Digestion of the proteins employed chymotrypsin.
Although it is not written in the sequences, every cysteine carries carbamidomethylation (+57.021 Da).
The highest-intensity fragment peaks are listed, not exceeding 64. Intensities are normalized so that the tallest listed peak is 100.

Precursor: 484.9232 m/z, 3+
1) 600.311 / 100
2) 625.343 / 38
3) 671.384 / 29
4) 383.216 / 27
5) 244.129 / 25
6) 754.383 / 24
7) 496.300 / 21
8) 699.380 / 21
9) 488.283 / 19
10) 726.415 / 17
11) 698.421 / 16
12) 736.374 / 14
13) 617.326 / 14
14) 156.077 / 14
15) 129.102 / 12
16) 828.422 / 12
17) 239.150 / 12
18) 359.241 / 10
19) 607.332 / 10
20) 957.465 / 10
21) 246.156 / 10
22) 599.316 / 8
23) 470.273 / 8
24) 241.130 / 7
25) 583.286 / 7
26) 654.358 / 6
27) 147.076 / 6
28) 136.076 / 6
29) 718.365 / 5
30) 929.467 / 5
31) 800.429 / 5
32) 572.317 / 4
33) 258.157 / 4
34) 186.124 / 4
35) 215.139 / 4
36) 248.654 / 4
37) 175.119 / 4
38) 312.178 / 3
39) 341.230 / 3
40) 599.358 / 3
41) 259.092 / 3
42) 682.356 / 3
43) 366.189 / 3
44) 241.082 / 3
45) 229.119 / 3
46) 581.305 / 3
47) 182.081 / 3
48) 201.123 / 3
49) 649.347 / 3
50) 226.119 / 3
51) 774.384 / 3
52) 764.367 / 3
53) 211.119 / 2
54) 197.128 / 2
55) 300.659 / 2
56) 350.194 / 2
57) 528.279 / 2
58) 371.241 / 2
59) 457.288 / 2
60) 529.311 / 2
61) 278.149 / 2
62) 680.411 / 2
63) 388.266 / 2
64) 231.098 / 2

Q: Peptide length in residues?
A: Length: 12 residues.

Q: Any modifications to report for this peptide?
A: No reportable modification.

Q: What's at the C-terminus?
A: H = histidine.

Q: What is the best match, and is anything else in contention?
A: TRLDNVEEIARH
Confidence: confident, 99%

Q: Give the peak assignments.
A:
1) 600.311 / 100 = b5
2) 625.343 / 38 = y5
3) 671.384 / 29 = a6
4) 383.216 / 27 = y3
5) 244.129 / 25 = ?
6) 754.383 / 24 = y6
7) 496.300 / 21 = y4
8) 699.380 / 21 = b6
9) 488.283 / 19 = ?
10) 726.415 / 17 = ?
11) 698.421 / 16 = ?
12) 736.374 / 14 = y6-H2O
13) 617.326 / 14 = ?
14) 156.077 / 14 = y1
15) 129.102 / 12 = ?
16) 828.422 / 12 = b7
17) 239.150 / 12 = ?
18) 359.241 / 10 = ?
19) 607.332 / 10 = y5-H2O
20) 957.465 / 10 = b8
21) 246.156 / 10 = ?
22) 599.316 / 8 = ?
23) 470.273 / 8 = int. EIAR
24) 241.130 / 7 = b2-NH3
25) 583.286 / 7 = b5-NH3
26) 654.358 / 6 = ?
27) 147.076 / 6 = ?
28) 136.076 / 6 = ?
29) 718.365 / 5 = ?
30) 929.467 / 5 = a8
31) 800.429 / 5 = a7
32) 572.317 / 4 = a5
33) 258.157 / 4 = b2
34) 186.124 / 4 = b3^2+
35) 215.139 / 4 = ?
36) 248.654 / 4 = y4^2+
37) 175.119 / 4 = ?
38) 312.178 / 3 = y2
39) 341.230 / 3 = int. IAR
40) 599.358 / 3 = ?
41) 259.092 / 3 = int. EE
42) 682.356 / 3 = b6-NH3
43) 366.189 / 3 = y3-NH3
44) 241.082 / 3 = int. EE-H2O
45) 229.119 / 3 = int. LD
46) 581.305 / 3 = ?
47) 182.081 / 3 = ?
48) 201.123 / 3 = int. LD-CO
49) 649.347 / 3 = b11^2+
50) 226.119 / 3 = ?
51) 774.384 / 3 = ?
52) 764.367 / 3 = ?
53) 211.119 / 2 = ?
54) 197.128 / 2 = ?
55) 300.659 / 2 = b5^2+
56) 350.194 / 2 = b6^2+
57) 528.279 / 2 = ?
58) 371.241 / 2 = b3
59) 457.288 / 2 = ?
60) 529.311 / 2 = ?
61) 278.149 / 2 = ?
62) 680.411 / 2 = ?
63) 388.266 / 2 = ?
64) 231.098 / 2 = int. EE-CO